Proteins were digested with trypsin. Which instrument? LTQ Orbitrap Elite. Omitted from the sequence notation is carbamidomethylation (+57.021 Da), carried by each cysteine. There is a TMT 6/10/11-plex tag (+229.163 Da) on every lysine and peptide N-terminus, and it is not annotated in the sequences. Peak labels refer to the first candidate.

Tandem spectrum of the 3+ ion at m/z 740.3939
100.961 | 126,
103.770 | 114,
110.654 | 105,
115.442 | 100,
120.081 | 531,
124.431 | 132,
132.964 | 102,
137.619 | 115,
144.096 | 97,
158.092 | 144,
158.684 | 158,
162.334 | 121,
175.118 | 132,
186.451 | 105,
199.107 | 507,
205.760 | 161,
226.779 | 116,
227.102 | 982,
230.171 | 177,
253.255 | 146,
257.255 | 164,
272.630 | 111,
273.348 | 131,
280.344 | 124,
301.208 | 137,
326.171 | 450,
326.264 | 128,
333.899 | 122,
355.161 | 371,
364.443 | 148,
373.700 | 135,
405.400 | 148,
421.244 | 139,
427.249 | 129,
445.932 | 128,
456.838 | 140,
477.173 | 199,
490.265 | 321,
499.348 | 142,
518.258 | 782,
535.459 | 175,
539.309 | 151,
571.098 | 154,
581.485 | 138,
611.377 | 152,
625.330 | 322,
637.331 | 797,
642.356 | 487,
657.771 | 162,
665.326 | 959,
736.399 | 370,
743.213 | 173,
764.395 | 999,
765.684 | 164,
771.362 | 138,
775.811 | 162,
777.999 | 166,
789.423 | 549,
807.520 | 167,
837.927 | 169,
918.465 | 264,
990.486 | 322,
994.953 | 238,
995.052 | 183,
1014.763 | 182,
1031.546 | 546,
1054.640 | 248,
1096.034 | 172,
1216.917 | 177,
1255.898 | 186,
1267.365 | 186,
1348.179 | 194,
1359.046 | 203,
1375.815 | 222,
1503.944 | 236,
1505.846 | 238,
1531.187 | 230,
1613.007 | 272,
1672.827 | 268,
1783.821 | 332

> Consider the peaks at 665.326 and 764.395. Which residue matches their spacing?
For a gap of 99.069, the match is valine (V), with residue mass 99.068.

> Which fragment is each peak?
175.118 is y_1, 642.356 is y_5, 789.423 is y_6, 918.465 is y_7, 1031.546 is y_8, 301.208 is b_1, 518.258 is b_3, 665.326 is b_4, 764.395 is b_5, 990.486 is b_7, 158.092 is y_1-NH3, 625.330 is y_5-NH3, 490.265 is a_3, 637.331 is a_4, 736.399 is a_5, 326.171 is int. VPE, 355.161 is int. PEQ, 120.081 is imm. F, 230.171 is cleaved tag

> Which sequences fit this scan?
AGCFVPEVVLEFPEQLR
Assignment confidence: secure

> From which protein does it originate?
Betaine-homocysteine S-methyltransferase (MGAL_10B009221, A0A8B6DUV6), residues 34 to 50.

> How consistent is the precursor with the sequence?
The m/z calculates to 740.3959, so the error is -2.7 ppm.

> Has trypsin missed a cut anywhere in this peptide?
None were missed.

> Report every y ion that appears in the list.
y1, y5, y6, y7 and y8.